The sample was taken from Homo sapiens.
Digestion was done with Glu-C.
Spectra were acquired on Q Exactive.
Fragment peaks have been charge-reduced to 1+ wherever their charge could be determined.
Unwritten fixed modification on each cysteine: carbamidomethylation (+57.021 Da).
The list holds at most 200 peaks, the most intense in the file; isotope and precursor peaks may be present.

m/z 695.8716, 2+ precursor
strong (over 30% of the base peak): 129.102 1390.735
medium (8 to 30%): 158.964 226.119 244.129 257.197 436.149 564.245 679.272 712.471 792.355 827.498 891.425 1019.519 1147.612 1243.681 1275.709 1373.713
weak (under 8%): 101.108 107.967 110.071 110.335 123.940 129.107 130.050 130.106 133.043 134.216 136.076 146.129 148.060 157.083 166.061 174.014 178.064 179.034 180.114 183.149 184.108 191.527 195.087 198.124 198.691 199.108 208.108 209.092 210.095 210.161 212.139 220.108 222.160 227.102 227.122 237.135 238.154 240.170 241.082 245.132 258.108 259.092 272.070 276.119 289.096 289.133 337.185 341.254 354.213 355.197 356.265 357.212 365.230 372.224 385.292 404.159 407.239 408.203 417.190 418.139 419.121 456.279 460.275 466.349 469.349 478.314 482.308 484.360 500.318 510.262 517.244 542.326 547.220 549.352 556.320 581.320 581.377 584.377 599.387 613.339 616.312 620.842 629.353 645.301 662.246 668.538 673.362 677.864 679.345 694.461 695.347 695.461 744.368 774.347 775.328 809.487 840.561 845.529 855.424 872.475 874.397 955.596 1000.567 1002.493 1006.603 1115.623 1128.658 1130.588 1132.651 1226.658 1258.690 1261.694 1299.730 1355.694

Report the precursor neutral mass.
Multiplying (m/z − 1.00728) by 2 gives a neutral mass of 1389.729 Da.

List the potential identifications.
DKKKVLDKCQE
Probability correct: 99%
Close rivals: none

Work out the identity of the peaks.
148.060 -> y1; 276.119 -> y2; 436.149 -> y3; 564.245 -> y4; 679.272 -> y5; 792.355 -> y6; 891.425 -> y7; 1019.519 -> y8; 510.262 -> y8++; 1147.612 -> y9; 1275.709 -> y10; 244.129 -> b2; 372.224 -> b3; 500.318 -> b4; 599.387 -> b5; 712.471 -> b6; 827.498 -> b7; 955.596 -> b8; 1115.623 -> b9; 1243.681 -> b10; 130.050 -> y1-H2O; 258.108 -> y2-H2O; 259.092 -> y2-NH3; 418.139 -> y3-H2O; 419.121 -> y3-NH3; 547.220 -> y4-NH3; 662.246 -> y5-NH3; 774.347 -> y6-H2O; 775.328 -> y6-NH3; 874.397 -> y7-NH3; 1002.493 -> y8-NH3; 1130.588 -> y9-NH3; 1258.690 -> y10-NH3; 629.353 -> y10-H2O++; 226.119 -> b2-H2O; 227.102 -> b2-NH3; 354.213 -> b3-H2O; 355.197 -> b3-NH3; 482.308 -> b4-H2O; 581.377 -> b5-H2O; 809.487 -> b7-H2O; 1226.658 -> b10-NH3; 613.339 -> b10-H2O++; 1390.735 -> prec; 257.197 -> internal KK; 289.096 -> internal CQ; 289.133 -> internal KC; 341.254 -> internal KVL; 356.265 -> internal KKV; 357.212 -> internal LDK; 385.292 -> internal KKK; 404.159 -> internal DKC; 417.190 -> internal KCQ; 456.279 -> internal KVLD; 469.349 -> internal KKVL; 484.360 -> internal KKKV; 517.244 -> internal LDKC; 101.108 -> immonium K; 133.043 -> immonium C(cam); 227.122 -> b2-H2O 13C; 245.132 -> b2 13C